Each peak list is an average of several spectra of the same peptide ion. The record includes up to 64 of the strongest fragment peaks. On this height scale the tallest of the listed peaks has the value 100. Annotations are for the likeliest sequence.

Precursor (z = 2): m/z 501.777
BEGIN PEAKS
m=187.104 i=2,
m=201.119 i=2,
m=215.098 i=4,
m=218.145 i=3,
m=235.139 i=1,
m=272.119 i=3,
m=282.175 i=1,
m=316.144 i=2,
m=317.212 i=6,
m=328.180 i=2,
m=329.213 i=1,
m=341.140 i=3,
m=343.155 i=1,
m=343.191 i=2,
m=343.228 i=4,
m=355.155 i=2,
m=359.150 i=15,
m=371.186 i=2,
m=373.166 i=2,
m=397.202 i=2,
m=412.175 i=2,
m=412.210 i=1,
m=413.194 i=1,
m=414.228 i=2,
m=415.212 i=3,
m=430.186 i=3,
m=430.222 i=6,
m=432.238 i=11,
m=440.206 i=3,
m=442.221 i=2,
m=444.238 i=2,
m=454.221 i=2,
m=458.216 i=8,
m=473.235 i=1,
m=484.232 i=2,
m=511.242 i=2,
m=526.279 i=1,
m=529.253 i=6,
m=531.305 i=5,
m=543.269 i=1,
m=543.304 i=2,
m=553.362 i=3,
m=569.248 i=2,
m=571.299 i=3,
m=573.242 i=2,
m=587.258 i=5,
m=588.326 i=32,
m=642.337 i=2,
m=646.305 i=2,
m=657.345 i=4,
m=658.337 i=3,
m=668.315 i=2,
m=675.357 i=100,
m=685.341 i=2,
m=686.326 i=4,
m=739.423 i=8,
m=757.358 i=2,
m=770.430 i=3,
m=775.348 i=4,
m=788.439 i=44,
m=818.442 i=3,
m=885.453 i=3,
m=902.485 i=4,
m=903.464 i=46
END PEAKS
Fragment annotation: y2 +AK 218.145, y3 +V 317.212, y4 +D 432.238, y5 +V 531.305, y6 +G 588.326, y7 +S 675.357, y8 +I 788.439, y9 +D 903.464, b2 +VD 215.098, b3 +I 328.180, b4 +S 415.212, b6 +GV 571.299, b7 +D 686.326, y2-17 201.119, y4-18 414.228, y7-18 657.345, y8-18 770.430, y9-18 885.453, b4-18 397.202, b5-18 454.221, b7-18 668.315, a2 187.104, a6 543.304, a7 658.337, internal GVD 272.119, internal DIS 316.144, internal SGVD 359.150, internal GVDV 371.186, internal DISG 373.166
Best match: VDISGVDVAK
How sure: near certain, 99%
Mods: none; Share of listed intensity explained: 76%; Bonds covered: 8 of 9

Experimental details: Taxonomy: Zea mays. The method of fragmentation was CID.